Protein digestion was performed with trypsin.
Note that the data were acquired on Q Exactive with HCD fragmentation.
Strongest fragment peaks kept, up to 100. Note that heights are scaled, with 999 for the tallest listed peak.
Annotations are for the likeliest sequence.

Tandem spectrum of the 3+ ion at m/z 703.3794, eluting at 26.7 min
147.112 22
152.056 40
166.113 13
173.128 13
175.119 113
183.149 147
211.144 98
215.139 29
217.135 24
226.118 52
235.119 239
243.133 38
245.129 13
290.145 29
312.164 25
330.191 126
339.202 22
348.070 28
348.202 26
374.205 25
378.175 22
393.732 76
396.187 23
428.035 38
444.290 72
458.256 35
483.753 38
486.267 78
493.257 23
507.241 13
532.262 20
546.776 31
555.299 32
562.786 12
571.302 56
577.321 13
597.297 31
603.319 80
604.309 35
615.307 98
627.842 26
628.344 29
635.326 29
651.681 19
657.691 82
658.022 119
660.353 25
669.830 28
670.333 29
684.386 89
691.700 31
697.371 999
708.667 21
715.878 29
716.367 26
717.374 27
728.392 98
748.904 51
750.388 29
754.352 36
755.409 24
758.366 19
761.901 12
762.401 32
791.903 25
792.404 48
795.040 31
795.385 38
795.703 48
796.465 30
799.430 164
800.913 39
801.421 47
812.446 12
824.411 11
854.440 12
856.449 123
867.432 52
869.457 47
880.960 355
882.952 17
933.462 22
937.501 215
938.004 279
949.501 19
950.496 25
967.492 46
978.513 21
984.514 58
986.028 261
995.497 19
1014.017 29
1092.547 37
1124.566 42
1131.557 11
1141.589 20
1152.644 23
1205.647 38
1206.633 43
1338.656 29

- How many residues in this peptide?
  It contains 18 residues.

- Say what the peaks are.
  175.119,y1
183.149,internal-PI-CO
211.144,internal-PI
215.139,internal-EL-CO
235.119,b2
243.133,internal-EL
330.191,b3-H2O
348.202,b3
374.205,internal-PIY
393.732,y7++
444.290,y4
458.256,y8++
493.257,b4-H2O
507.241,internal-IYTE
562.786,y10-NH3++
571.302,y10++
627.842,y11++
628.344,y11++ M+1
657.691,y17+++
658.022,y17+++ M+1
684.386,y12++
697.371,precursor-H2O+++
748.904,y13++
799.430,y14++
854.440,b7
880.960,y15++
937.501,y16++
938.004,y16++ M+1
967.492,b17++
986.028,y17++
1124.566,y10-NH3
1141.589,y10

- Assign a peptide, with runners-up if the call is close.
  1) HPIYTELLPEEARDVIGR, probability 99%